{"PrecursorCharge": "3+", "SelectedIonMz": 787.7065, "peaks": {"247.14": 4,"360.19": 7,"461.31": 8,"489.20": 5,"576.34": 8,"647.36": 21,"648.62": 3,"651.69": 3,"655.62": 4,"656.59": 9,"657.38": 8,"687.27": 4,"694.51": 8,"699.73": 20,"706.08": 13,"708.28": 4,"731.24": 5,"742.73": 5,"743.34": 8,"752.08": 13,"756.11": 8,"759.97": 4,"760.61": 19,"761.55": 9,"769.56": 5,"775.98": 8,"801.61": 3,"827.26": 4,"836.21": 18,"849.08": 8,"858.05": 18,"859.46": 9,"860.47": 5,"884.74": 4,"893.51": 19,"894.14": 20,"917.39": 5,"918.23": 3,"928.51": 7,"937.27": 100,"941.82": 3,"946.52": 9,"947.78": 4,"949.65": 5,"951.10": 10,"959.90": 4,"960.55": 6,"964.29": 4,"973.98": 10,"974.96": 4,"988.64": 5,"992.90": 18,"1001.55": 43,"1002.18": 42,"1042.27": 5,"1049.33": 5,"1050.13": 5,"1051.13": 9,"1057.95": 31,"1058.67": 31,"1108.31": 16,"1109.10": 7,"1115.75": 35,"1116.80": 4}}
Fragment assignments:
247.14	b2
360.19	b3
461.31	y4
489.20	b4
576.34	y5
647.36	y6
651.69	b11 2+
706.08	y19 3+
708.28	b12 2+
752.08	b13 2+
756.11	y14 2+
760.61	y7
761.55	y7 M+1
836.21	y15 2+
858.05	b15 2+
859.46	y8
860.47	y8 M+1
893.51	b16 2+ or y16 2+
937.27	y17 2+
946.52	y9
951.10	b17 2+
964.29	b8
1001.55	y18 2+
1051.13	b19 2+
1057.95	y19 2+
1108.31	b20 2+
1115.75	y20 2+
Proposed sequence: MDIESDC[+57.0215]LSNHLSVLADSLNK
Reliability: confident, 99%
Other candidates: none
Calculated monoisotopic mass: 2360.0988 Da; Error: -0.5 ppm; Explained intensity: 60%; Bonds covered: 16 of 20; Source protein: Eukaryotic translation initiation factor 3 subunit A (Os01g0120800, Q0JR43); Species: Oryza sativa; Order not fixed by the main ion series: S5-D6, S9-H11, S18-L19

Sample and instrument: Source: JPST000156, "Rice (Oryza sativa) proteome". In terms of species, the sample is from Oryza sativa. Digested with trypsin. Instrument | LTQ Orbitrap. Fragment tolerance: 0.5 m/z.